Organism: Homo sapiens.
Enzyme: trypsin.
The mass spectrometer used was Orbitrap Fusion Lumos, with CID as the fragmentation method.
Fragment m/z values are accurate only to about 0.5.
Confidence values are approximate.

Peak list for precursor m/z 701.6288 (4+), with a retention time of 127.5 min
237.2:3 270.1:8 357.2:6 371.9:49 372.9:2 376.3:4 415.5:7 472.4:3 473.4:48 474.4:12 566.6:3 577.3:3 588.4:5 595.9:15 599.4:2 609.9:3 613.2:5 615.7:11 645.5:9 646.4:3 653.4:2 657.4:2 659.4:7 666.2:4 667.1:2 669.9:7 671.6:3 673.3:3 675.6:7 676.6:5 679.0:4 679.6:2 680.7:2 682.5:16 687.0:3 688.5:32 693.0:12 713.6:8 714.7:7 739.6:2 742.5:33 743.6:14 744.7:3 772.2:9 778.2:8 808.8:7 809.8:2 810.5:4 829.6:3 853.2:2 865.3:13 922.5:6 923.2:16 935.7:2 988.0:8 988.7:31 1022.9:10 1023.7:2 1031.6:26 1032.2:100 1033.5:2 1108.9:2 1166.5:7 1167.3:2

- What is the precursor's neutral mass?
  Applying (m/z − 1.00728) × 4 yields 2802.486 Da.

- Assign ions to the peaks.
  371.9,y5(2+)
473.4,y2
742.5,y5
1031.6,b14(2+)
743.6,y5 13C
865.3,b11(2+)
474.4,y2 13C
645.5,y4
713.6,b4
988.0,b13(2+)
415.5,y6(2+)
808.8,b10(2+)
922.5,b12(2+)
588.4,y3
376.3,y1
810.5,b5
237.2,y2(2+)
646.4,y4 13C
829.6,y6
599.4,b3

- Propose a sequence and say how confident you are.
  {"[TMT6plex]-LQQNPGK[TMT6plex]FDELDMSPGDPK[TMT6plex]": 0.99}